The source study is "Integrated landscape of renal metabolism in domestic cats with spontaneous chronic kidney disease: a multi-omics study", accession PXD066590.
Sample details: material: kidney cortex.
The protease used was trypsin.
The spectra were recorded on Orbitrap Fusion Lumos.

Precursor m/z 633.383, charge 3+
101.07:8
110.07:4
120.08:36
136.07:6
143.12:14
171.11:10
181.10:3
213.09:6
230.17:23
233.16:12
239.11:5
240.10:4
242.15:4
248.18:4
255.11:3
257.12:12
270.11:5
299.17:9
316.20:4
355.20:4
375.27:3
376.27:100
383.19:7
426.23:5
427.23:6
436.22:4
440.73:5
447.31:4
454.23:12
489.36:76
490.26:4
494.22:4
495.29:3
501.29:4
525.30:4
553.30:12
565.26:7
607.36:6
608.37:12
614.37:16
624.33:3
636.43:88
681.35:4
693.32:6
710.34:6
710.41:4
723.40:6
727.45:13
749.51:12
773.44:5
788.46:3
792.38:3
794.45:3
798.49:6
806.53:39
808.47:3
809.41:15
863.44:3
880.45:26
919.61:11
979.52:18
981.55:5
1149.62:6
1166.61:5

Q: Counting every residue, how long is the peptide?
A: A total of 16 residues.

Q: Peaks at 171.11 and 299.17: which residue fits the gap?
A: Subtraction gives 128.06, which matches the residue mass of glutamine (Q) (128.06).

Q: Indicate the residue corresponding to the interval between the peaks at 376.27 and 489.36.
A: Gap of 113.09 observed, consistent with residue mass 113.08 for leucine or isoleucine (L/I).

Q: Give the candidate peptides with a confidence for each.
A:
1. AVQQPDGLAVLGIFLK[TMT6plex] - very high, 99%

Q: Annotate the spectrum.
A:
ion	m/z
Q immonium	101.07
F immonium	120.08
a2	143.12
b2	171.11
PD internal	213.09
intact tag	230.17
GLA internal	242.15
QQ internal	257.12
PDG internal	270.11
b3	299.17
y1	376.27
PDGL internal	383.19
b4	427.23
PDGLA internal	454.23
y2	489.36
PDGLAV internal	553.30
y3	636.43
y12-H2O++	727.45
y4	749.51
b8-NH3	792.38
y5	806.53
b8	809.41
b9	880.45
y6	919.61
b10	979.52
b12	1149.62

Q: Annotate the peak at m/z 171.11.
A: The ion b2 gives the peak at m/z 171.11; it corresponds to the first 2 residues (AV), charge 1+.